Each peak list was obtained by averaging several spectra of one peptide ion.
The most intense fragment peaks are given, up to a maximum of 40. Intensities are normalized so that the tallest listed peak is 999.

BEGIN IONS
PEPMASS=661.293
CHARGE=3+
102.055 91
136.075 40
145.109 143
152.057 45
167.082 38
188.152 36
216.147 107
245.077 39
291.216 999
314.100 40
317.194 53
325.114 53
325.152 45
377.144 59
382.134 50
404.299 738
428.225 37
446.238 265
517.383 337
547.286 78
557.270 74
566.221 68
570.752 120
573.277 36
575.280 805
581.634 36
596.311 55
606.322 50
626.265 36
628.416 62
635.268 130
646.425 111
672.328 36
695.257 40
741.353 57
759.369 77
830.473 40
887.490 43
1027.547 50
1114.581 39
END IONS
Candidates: {"[+144.1021]-ATEEPSGT[+79.9663]GS[+79.9663]DELIK[+144.1021]": "about even", "[+144.1021]-ATEEPS[+79.9663]GTGS[+79.9663]DELIK[+144.1021]": "less likely"}
Organism: Mus musculus
Fragment assignments for the leading candidate:
102.055,imm. E
145.109,intact tag
188.152,a1
216.147,b1
245.077,internal-DE
291.216,y1
317.194,b2
404.299,y2
428.225,b3-H2O
446.238,b3
517.383,y3
547.286,a4
557.270,b4-H2O
575.280,b4
628.416,y4-H2O
646.425,y4
672.328,b5
741.353,b6-H2O
759.369,b6
830.473,y6-H3PO4
887.490,y7-H3PO4

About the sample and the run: Sample source (organism): Mus musculus. The fragments were produced by HCD.